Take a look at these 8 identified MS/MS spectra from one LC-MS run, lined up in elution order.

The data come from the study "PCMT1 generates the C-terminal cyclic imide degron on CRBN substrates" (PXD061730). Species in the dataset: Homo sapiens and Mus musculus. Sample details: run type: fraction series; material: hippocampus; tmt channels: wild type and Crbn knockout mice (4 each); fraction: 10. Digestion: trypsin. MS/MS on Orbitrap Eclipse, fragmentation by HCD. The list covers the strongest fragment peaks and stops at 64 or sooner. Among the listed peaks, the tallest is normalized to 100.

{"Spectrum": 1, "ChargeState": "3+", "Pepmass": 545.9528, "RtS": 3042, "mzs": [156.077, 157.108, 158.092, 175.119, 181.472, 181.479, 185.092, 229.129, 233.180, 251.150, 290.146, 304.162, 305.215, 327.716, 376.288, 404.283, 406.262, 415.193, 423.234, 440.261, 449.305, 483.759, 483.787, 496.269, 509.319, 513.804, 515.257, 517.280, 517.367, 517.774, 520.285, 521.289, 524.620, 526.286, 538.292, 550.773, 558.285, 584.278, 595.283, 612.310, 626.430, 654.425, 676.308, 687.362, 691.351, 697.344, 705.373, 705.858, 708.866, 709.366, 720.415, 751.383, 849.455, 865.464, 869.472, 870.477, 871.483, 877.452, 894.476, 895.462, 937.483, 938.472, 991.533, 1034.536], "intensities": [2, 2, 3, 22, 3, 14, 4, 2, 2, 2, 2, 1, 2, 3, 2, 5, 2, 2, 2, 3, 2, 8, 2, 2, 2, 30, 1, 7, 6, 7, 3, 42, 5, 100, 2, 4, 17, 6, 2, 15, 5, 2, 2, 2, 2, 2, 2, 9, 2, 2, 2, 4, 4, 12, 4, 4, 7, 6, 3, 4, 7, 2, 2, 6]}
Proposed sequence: (+304.21)-TDPSVRPM(+15.99)QER (confident)
Monoisotopic mass: 1634.8371 Da; Bonds covered: 6 of 10; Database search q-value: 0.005; Measured neutral mass: 1634.837 Da
Marked peaks: 526.286: y(9)-64^2, 521.289: b(2), 175.119: y(1), 558.285: y(9)^2, 612.310: y(5)-64, 524.620: precursor-64^3, 440.261: internal-PSVR, 158.092: y(1)-17, 305.215: intact tag, 705.373: b(4), 406.262: b(1), 687.362: b(4)-18, 415.193: y(3)-17, 676.308: y(5), 157.108: y(1)-18, 304.162: y(2), 515.257: y(4)-64

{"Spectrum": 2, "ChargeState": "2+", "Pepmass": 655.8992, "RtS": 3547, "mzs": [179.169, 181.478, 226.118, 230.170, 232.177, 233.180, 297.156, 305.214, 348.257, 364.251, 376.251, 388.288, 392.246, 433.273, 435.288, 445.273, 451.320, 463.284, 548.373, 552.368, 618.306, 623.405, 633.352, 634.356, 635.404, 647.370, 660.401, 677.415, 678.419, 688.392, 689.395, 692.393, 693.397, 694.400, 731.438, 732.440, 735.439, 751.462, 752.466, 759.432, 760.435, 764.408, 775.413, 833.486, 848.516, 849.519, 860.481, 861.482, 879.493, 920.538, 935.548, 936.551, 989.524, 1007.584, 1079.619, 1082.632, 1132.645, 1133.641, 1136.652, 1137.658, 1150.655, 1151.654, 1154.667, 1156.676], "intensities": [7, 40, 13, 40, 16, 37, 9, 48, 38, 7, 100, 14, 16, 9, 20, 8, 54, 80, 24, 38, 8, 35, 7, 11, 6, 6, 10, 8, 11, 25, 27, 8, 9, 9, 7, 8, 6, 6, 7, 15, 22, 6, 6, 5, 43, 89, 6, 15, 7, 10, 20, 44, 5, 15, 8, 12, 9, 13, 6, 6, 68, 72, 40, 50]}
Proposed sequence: (+304.21)-ASPQATK(+304.21) (confident)
Monoisotopic mass: 1309.7851 Da; Bonds covered: 6 of 6; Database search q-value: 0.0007; Measured neutral mass: 1309.784 Da
Marked peaks: 376.251: b(1), 463.284: b(2), 451.320: y(1), 305.214: intact tag, 848.516: y(5), 552.368: y(2), 348.257: a(1), 623.405: y(3), 688.392: b(4), 935.548: y(6), 435.288: a(2), 759.432: b(5), 660.401: a(4), 297.156: internal-PQA, 445.273: b(2)-18, 731.438: a(5), 860.481: b(6), 751.462: y(4)

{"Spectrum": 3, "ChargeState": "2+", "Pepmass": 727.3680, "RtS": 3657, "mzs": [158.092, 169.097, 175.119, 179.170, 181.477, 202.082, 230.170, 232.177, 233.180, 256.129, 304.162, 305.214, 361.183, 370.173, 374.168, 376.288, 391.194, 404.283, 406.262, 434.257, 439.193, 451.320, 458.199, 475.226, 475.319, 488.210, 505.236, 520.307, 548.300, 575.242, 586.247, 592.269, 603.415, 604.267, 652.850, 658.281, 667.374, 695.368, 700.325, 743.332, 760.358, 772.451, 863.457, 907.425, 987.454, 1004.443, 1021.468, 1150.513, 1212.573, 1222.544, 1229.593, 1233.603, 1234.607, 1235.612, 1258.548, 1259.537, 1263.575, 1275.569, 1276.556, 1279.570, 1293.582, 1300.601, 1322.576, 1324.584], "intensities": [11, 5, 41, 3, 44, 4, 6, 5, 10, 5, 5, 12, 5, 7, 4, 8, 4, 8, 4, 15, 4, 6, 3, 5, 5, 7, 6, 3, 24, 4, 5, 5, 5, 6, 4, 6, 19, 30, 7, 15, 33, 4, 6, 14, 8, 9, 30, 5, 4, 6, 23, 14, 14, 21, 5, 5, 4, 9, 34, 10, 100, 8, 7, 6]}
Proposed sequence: (+304.21)-VAM(+15.99)VEENGER (probable)
Monoisotopic mass: 1452.7203 Da; Bonds covered: 7 of 9; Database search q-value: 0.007; Measured neutral mass: 1452.721 Da
Marked peaks: 175.119: y(1), 305.214: intact tag, 158.092: y(1)-17, 376.288: a(1), 404.283: b(1), 604.267: y(5), 304.162: y(2), 475.319: b(2), 361.183: y(3), 475.226: y(4), 458.199: y(4)-17
Further peaks fit a co-eluting peptide: (+304.21)-ENFPASNSER [z=2] - 391.194: y(3), 505.236: y(4), 548.300: b(2), 592.269: y(5), 695.368: b(3), 760.358: y(7), 863.457: b(5), 907.425: y(8), 1021.468: y(9)

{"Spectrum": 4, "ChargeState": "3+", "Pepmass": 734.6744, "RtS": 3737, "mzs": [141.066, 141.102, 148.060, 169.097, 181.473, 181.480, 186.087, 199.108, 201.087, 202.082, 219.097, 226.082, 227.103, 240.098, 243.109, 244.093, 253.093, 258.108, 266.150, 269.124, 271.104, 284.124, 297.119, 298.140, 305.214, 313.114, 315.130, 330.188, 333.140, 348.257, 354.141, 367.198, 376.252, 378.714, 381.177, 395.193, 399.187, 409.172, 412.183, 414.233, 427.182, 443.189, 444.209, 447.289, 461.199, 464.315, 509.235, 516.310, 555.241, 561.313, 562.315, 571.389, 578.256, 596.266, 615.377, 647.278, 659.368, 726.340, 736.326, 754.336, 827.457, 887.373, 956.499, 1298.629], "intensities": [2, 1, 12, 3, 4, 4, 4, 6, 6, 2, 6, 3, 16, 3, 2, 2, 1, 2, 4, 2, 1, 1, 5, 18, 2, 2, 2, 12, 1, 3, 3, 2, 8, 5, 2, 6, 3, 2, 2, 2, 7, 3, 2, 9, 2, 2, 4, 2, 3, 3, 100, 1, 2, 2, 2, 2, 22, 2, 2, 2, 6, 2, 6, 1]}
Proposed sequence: (+304.21)-AADPPAENSSAPEAEQGGAE (confident)
Monoisotopic mass: 2201.0045 Da; Bonds covered: 11 of 19; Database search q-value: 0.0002; Measured neutral mass: 2201.001 Da
Marked peaks: 562.315: b(3), 659.368: b(4), 298.140: internal-PAE, 227.103: internal-PE, 148.060: y(1), 447.289: b(2), 376.252: b(1), 427.182: internal-PEAE, 827.457: b(6), 395.193: internal-PPAE, 199.108: internal-PE-28, 201.087: y(2)-18, 956.499: b(7), 219.097: y(2), 509.235: internal-PPAEN, 186.087: internal-QG, 266.150: internal-PPA, 169.097: internal-PA, 555.241: internal-PEAEQ, 348.257: a(1), 226.082: internal-EN-18, 443.189: y(5)-18, 887.373: y(9), 412.183: internal-PAEN, 258.108: y(3)-18, 243.109: internal-QGG, 596.266: internal-PPAENS, 315.130: y(4)-18, 305.214: intact tag, 202.082: internal-NS, 461.199: y(5), 244.093: internal-EN, 381.177: internal-ADPP, 141.102: internal-PA-28, 284.124: internal-ADP, 1298.629: b(11)-17, 333.140: y(4)

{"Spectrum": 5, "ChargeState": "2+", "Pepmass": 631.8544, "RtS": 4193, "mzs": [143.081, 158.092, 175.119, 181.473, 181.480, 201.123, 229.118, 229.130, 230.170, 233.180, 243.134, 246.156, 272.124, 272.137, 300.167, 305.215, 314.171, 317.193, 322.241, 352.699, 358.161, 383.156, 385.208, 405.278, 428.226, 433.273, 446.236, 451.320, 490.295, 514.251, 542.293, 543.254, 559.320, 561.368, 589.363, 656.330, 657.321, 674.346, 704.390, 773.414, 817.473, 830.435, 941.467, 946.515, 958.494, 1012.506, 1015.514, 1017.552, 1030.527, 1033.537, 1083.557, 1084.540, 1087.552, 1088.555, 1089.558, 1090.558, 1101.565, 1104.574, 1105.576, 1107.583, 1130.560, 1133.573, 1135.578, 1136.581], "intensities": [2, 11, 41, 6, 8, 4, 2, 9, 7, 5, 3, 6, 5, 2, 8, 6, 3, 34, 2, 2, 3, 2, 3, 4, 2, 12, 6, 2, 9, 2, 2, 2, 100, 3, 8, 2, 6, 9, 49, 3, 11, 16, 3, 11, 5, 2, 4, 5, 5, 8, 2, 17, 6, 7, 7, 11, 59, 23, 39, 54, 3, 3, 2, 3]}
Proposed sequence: (+304.21)-QGVDIEAAR (confident)
Monoisotopic mass: 1261.6951 Da; Bonds covered: 8 of 8; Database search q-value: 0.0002; Measured neutral mass: 1261.694 Da
Marked peaks: 559.320: y(5), 704.390: b(4), 175.119: y(1), 317.193: y(3), 830.435: y(8), 433.273: b(1), 817.473: b(5), 946.515: b(6), 158.092: y(1)-17, 229.130: y(2)-17, 674.346: y(6), 490.295: b(2), 300.167: y(3)-17, 589.363: b(3), 446.236: y(4), 657.321: y(6)-17, 305.215: intact tag, 246.156: y(2), 1017.552: b(7), 272.124: internal-GVD, 405.278: a(1), 201.123: internal-DI-28, 314.171: internal-IEA, 561.368: a(3), 243.134: internal-IE, 358.161: internal-DIE, 773.414: y(7), 385.208: internal-GVDI, 542.293: y(5)-17, 428.226: y(4)-18, 656.330: y(6)-18, 229.118: internal-DI, 143.081: internal-AA

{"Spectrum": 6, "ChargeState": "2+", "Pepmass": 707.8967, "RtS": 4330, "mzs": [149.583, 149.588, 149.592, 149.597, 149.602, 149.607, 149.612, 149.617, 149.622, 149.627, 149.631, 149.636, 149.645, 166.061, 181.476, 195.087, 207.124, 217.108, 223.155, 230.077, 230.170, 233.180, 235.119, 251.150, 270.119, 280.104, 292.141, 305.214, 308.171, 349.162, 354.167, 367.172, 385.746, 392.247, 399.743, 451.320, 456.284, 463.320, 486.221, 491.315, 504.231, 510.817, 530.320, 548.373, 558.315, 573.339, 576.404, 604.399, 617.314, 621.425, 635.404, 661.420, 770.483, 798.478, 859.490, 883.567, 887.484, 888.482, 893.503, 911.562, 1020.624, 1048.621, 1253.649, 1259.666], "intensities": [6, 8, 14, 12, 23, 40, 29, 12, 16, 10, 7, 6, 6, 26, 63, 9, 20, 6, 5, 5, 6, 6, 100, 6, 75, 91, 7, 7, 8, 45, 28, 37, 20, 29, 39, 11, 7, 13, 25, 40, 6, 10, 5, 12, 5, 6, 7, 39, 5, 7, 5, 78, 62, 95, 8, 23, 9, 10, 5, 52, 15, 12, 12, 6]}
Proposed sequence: (+304.21)-SVIGHLHPHGG (confident)
Monoisotopic mass: 1413.7802 Da; Bonds covered: 8 of 10; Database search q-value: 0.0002; Measured neutral mass: 1413.779 Da
Marked peaks: 798.478: b(5), 661.420: b(4), 270.119: y(3), 770.483: a(5), 911.562: b(6), 349.162: y(4)-18, 491.315: b(2), 604.399: b(3), 399.743: b(5)^2, 367.172: y(4), 392.247: b(1), 883.567: a(6), 1020.624: a(7), 463.320: a(2), 1048.621: b(7), 308.171: internal-IGH, 576.404: a(3), 305.214: intact tag, 292.141: internal-PHG, 456.284: b(6)^2, 504.231: y(5), 573.339: b(8)^2, 617.314: y(6)

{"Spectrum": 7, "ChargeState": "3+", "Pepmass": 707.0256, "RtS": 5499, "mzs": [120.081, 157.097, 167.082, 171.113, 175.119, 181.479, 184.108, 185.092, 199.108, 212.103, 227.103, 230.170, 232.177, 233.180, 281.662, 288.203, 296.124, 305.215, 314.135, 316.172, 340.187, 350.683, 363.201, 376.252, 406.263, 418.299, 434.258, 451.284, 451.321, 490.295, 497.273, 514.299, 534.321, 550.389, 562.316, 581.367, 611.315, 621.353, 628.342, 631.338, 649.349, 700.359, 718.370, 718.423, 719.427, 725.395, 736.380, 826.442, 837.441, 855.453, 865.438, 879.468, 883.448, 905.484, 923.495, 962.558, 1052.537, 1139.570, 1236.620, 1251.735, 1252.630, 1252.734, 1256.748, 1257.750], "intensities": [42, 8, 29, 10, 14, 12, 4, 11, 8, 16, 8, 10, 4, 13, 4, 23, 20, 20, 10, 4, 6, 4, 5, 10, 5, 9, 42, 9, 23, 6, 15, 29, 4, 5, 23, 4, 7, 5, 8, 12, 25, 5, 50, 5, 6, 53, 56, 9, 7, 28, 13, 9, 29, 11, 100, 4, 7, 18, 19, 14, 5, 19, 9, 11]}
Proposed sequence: (+304.21)-EQSSFPSEPTPNPELR (confident)
Monoisotopic mass: 2118.0554 Da; Bonds covered: 14 of 15; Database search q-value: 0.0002; Measured neutral mass: 2118.055 Da
Marked peaks: 923.495: y(8), 736.380: b(4), 725.395: y(6), 718.370: b(4)-18, 120.081: Imm-F, 434.258: b(1), 167.082: internal-PS-18, 514.299: y(4), 883.448: b(5), 855.453: a(5), 649.349: b(3), 288.203: y(2), 562.316: b(2), 296.124: internal-PSE-18, 305.215: intact tag, 1236.620: y(11), 1139.570: y(10), 212.103: internal-PN, 497.273: y(4)-17, 175.119: y(1), 865.438: b(5)-18, 631.338: b(3)-18, 185.092: internal-PS, 905.484: y(8)-18, 171.113: internal-PT-28, 314.135: internal-PSE, 826.442: y(7), 199.108: internal-PT, 227.103: internal-EP, 628.342: y(5), 157.097: internal-PS-28, 611.315: y(5)-17, 1052.537: y(9), 340.187: internal-PEL, 363.201: y(6)^2, 406.263: a(1), 621.353: a(3), 534.321: a(2), 184.108: internal-PN-28

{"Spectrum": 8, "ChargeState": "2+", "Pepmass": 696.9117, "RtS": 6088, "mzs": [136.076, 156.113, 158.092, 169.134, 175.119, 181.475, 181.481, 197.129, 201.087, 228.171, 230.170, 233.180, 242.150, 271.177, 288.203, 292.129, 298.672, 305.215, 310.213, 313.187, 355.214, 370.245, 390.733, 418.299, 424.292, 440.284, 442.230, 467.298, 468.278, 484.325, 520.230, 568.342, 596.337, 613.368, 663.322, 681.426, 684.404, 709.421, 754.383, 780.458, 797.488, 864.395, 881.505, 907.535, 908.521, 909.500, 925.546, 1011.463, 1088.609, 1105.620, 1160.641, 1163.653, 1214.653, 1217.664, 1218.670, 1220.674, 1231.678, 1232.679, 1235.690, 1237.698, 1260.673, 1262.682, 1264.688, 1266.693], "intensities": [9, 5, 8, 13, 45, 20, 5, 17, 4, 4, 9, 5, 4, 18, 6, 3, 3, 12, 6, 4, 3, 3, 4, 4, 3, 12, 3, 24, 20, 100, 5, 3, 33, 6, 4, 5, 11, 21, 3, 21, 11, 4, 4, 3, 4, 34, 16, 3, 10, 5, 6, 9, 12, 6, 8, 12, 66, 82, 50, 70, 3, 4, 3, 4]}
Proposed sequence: (+304.21)-YQLAEPVIR (confident)
Monoisotopic mass: 1391.8097 Da; Bonds covered: 7 of 8; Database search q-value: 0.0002; Measured neutral mass: 1391.809 Da
Marked peaks: 484.325: y(4), 175.119: y(1), 909.500: b(5), 596.337: b(2), 467.298: y(4)-17, 709.421: b(3), 780.458: b(4), 468.278: b(1), 271.177: y(2)-17, 197.129: internal-PV, 925.546: y(8), 169.134: internal-PV-28, 305.215: intact tag, 440.284: a(1), 684.404: y(6), 797.488: y(7), 136.076: Imm-Y, 158.092: y(1)-17, 288.203: y(2), 613.368: y(5), 310.213: internal-PVI, 1105.620: b(7), 681.426: a(3), 881.505: a(5), 313.187: internal-QLA, 242.150: internal-QL, 201.087: internal-AE, 390.733: y(7)-17^2, 908.521: y(8)-17, 907.535: y(8)-18, 568.342: a(2), 370.245: y(3)-17, 298.672: y(5)-17^2, 442.230: internal-QLAE